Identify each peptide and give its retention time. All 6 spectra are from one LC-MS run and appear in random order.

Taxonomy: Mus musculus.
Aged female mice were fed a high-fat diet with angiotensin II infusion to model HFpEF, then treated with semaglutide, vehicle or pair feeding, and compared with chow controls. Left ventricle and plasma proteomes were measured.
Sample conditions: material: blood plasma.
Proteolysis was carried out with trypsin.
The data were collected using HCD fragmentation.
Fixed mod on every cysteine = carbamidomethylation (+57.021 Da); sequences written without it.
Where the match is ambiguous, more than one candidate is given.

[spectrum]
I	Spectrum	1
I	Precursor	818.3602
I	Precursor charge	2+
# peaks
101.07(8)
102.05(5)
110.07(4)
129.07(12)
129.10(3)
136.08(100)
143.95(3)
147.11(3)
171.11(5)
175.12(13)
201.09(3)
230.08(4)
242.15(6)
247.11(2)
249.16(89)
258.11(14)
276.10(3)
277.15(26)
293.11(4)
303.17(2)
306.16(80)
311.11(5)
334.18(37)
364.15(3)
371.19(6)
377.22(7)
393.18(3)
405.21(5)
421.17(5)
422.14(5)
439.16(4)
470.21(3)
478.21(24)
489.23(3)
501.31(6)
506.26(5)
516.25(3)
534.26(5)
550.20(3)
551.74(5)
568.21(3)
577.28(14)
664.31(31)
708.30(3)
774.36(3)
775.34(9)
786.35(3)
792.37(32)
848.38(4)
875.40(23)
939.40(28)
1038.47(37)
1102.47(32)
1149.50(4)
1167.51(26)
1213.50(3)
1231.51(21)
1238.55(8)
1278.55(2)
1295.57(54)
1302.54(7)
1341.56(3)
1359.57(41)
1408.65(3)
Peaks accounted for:
175.12	y1
306.16	y2
478.21	y4
577.28	y5
664.31	y6
792.37	y7
939.40	y8
470.21	y8 2+
1102.47	y9
551.74	y9 2+
1231.51	y10
1302.54	y11
1359.57	y12
277.15	b2
334.18	b3
405.21	b4
534.26	b5
774.36	y7-H2O
775.34	y7-NH3
875.40	y8-CH4SO
1038.47	y9-CH4SO
1167.51	y10-CH4SO
1213.50	y10-H2O
1238.55	y11-CH4SO
1295.57	y12-CH4SO
1341.56	y12-H2O
1408.65	y13-CH4SO
516.25	b5-H2O
249.16	a2
377.22	a4
506.26	a5
129.07	GA internal
171.11	LG internal
201.09	AE internal
242.15	LGA internal
258.11	GAE internal
276.10	M(ox)Q internal
293.11	EY internal
311.11	YM(ox) internal
364.15	AEY internal
371.19	LGAE internal
421.17	GAEY internal
439.16	YM(ox)Q internal
568.21	EYM(ox)Q internal
101.07	imm. Q
102.05	imm. E
136.08	imm. Y
Proposed peptides:
#1 YLGAEYM(ox)QSVGN(deam)MR 0.99
Retention time: 29.9 min

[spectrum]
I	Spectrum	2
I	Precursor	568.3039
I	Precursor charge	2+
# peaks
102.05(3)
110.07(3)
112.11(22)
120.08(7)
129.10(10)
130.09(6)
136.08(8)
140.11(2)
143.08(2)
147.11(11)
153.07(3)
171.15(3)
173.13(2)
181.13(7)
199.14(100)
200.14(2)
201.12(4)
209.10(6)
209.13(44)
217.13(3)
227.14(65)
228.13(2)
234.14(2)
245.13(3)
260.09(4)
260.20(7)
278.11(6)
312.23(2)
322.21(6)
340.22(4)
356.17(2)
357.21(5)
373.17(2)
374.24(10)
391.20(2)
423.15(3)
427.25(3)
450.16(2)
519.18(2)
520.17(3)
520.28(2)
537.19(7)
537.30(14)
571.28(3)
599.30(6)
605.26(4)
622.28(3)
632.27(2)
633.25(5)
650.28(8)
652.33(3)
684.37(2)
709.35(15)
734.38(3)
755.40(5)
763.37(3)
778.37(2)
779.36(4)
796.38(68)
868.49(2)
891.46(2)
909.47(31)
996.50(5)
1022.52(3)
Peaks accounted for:
147.11	y1
260.20	y2
374.24	y3
537.30	y4
652.33	y5
709.35	y6
796.38	y7
909.47	y8
996.50	y9
140.11	b1
227.14	b2
340.22	b3
427.25	b4
599.30	b6
129.10	y1-H2O
130.09	y1-NH3
357.21	y3-NH3
520.28	y4-NH3
778.37	y7-H2O
779.36	y7-NH3
891.46	y8-H2O
209.13	b2-H2O
322.21	b3-H2O
112.11	a1
199.14	a2
312.23	a3
173.13	SI-CO internal
200.14	NL-CO internal
201.12	SI internal
228.13	NL internal
260.09	SGD internal
278.11	YN internal
373.17	ISGD internal
391.20	YNL internal
423.15	SGDY internal
450.16	GDYN internal
136.08	imm. Y
Proposed peptides:
#1 (+26)-LSISGDYNLK 0.85
Retention time: 38.7 min

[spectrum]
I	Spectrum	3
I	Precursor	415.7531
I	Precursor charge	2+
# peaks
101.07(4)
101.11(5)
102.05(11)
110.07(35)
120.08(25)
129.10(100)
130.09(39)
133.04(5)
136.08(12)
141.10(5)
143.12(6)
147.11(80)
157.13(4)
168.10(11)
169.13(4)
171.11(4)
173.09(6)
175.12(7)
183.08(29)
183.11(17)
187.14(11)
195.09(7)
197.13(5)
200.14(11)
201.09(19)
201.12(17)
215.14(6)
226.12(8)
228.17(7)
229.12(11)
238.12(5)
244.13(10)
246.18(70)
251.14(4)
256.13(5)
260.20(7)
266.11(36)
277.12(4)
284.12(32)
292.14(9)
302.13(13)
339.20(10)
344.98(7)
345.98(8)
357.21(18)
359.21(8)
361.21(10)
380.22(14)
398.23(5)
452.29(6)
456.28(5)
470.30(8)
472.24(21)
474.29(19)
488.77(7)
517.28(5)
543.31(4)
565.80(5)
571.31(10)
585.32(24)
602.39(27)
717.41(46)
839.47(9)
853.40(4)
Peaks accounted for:
147.11	y1
246.18	y2
361.21	y3
474.29	y4
602.39	y5
717.41	y6
359.21	y6 2+
229.12	b2
357.21	b3
470.30	b4
585.32	b5
129.10	y1-H2O
130.09	y1-NH3
228.17	y2-H2O
456.28	y4-H2O
339.20	b3-H2O
452.29	b4-H2O
201.12	a2
244.13	DK internal
472.24	DKLD internal
101.11	imm. K
Proposed peptides:
#1 LDKLDVK 0.99
Retention time: 27.3 min

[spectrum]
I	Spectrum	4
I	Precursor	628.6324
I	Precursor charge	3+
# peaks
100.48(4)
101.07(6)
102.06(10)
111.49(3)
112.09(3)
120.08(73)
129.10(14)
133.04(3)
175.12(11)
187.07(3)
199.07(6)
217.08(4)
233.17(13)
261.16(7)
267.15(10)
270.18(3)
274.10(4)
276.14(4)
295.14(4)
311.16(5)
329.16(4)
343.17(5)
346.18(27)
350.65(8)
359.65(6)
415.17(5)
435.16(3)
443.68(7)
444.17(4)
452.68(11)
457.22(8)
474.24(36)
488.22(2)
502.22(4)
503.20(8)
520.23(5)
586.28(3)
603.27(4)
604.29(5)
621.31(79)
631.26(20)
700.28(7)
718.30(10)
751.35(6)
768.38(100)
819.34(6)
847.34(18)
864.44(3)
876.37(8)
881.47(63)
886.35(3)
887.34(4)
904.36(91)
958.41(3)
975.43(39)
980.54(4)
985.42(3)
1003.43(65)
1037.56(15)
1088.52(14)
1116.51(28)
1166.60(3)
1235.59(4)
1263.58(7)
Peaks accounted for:
175.12	y1
346.18	y3
474.24	y4
621.31	y5
311.16	y5 2+
768.38	y6
881.47	y7
980.54	y8
1037.56	y9
1166.60	y10
343.17	b3
503.20	b4
631.26	b5
718.30	b6
359.65	b6 2+
847.34	b7
904.36	b8
452.68	b8 2+
1003.43	b9
502.22	b9 2+
1116.51	b10
1263.58	b11
329.16	y3-NH3
457.22	y4-NH3
604.29	y5-NH3
751.35	y6-NH3
864.44	y7-NH3
700.28	b6-H2O
350.65	b6-H2O 2+
415.17	b7-H2O 2+
886.35	b8-H2O
887.34	b8-NH3
443.68	b8-H2O 2+
444.17	b8-NH3 2+
985.42	b9-H2O
603.27	a5
819.34	a7
876.37	a8
975.43	a9
1088.52	a10
1235.59	a11
187.07	GE internal
199.07	SE-H2O internal
217.08	SE internal
233.17	LF-CO internal
261.16	LF internal
267.15	FF-CO internal
270.18	GVL internal
274.10	SEG internal
276.14	FQ internal
295.14	FF internal
101.07	imm. Q
102.06	imm. E
112.09	imm. R-NH3
120.08	imm. F
133.04	imm. C(cam)
Proposed peptides:
#1 RGECQSEGVLFFQGNR 0.99
Retention time: 32.1 min

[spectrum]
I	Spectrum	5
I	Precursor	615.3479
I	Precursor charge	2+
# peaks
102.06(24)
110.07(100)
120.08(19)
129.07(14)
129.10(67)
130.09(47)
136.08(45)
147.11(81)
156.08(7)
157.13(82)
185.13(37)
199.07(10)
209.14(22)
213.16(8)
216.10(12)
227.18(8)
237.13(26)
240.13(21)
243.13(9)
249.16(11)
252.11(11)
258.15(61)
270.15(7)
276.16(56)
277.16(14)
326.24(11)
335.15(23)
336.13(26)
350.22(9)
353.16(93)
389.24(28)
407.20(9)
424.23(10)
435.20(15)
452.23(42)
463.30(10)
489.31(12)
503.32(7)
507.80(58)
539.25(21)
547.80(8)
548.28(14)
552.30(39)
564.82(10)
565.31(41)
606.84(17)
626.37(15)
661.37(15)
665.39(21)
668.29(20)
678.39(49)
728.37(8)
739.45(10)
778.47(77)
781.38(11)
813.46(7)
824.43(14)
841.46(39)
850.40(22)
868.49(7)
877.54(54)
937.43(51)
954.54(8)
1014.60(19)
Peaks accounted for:
147.11	y1
276.16	y2
389.24	y3
552.30	y4
665.39	y5
778.47	y6
877.54	y7
1014.60	y8
507.80	y8 2+
564.82	y9 2+
216.10	b2
353.16	b3
452.23	b4
565.31	b5
678.39	b6
841.46	b7
954.54	b8
129.10	y1-H2O
130.09	y1-NH3
258.15	y2-H2O
199.07	b2-NH3
335.15	b3-H2O
336.13	b3-NH3
435.20	b4-NH3
548.28	b5-NH3
661.37	b6-NH3
824.43	b7-NH3
424.23	a4
813.46	a7
606.84	precursor-NH3 2+
209.14	HV-CO internal
213.16	VL internal
227.18	LI internal
237.13	HV internal
243.13	IE internal
249.16	IY-CO internal
252.11	NH internal
277.16	IY internal
326.24	VLI internal
350.22	HVL internal
463.30	HVLI internal
489.31	VLIY internal
503.32	LIYI internal
102.06	imm. E
110.07	imm. H
136.08	imm. Y
Proposed peptides:
#1 TNHVLIYIEK 0.99
Retention time: 26.6 min

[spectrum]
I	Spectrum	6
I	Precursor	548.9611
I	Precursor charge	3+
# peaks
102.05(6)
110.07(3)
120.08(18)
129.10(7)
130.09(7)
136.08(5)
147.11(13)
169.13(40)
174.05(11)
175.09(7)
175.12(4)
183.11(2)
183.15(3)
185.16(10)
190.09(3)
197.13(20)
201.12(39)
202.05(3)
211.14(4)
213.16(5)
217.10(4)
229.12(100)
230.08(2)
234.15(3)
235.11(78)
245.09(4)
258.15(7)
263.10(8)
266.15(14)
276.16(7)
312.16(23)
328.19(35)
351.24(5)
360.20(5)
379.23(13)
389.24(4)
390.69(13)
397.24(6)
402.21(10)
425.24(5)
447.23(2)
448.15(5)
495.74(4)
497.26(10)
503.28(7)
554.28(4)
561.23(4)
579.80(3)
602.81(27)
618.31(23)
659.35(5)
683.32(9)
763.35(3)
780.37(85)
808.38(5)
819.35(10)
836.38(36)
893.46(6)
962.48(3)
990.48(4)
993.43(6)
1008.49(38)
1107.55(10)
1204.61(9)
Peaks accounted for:
175.12	y1
360.20	y3
497.26	y4
683.32	y6
780.37	y7
390.69	y7 2+
893.46	y8
447.23	y8 2+
1008.49	y9
1107.55	y10
554.28	y10 2+
1204.61	y11
602.81	y11 2+
659.35	y12 2+
229.12	b2
328.19	b3
763.35	y7-NH3
990.48	y9-H2O
495.74	y9-H2O 2+
201.12	a2
169.13	PV-CO internal
183.15	LP-CO internal
185.16	VL-CO internal
197.13	PV internal
211.14	LP internal
213.16	VL internal
312.16	PVS(fo) internal
425.24	LPVS(fo) internal
102.05	imm. E
110.07	imm. H
Proposed peptides:
#1 VEVLPVS(fo)LPGEHGQR 0.90
Retention time: 38.5 min